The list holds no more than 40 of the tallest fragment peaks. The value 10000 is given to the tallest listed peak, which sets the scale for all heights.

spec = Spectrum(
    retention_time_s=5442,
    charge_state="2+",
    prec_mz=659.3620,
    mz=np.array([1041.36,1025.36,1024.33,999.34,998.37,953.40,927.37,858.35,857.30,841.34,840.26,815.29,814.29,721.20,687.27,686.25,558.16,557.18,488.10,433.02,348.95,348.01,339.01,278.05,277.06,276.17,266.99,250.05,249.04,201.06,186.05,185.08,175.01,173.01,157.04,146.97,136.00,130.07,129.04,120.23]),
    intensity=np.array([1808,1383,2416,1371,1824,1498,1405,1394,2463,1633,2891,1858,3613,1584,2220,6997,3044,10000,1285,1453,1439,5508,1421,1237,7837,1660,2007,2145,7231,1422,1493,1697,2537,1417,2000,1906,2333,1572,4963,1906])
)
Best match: FEALK(+43.01)EPLATR, probability 90%
Chemical formula: C59H96N16O18
Bonds covered: 8 of 10
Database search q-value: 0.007
From protein: Spectrin alpha chain, erythrocytic 1 (SPTA1, P02549)
Residues: 775-785
Residues whose order the peaks leave open: F1-E2, L8-A9
Ion assignments: 175.01 y1, 276.17 y2, 557.18 y5, 686.25 y6, 857.30 y7, 1041.36 y9, 277.06 b2, 348.01 b3, 858.35 b7, 157.04 y1-H2O, 840.26 b7-H2O, 1024.33 b9-H2O, 249.04 a2, 953.40 b8-H2O or y8-NH3, 558.16 y5+i, 687.27 y6+i, 841.34 b7-H2O+i, 1025.36 b9-H2O+i

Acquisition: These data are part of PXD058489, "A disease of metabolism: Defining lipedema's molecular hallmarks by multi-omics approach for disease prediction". Species of origin: Homo sapiens. Sample conditions: run type: fraction series; material: subcutaneous adipose tissue; fraction: gel slice 1. For digestion, trypsin was used. The peptides were measured on Orbitrap Fusion Lumos. Fragment m/z values are accurate only to about 0.5.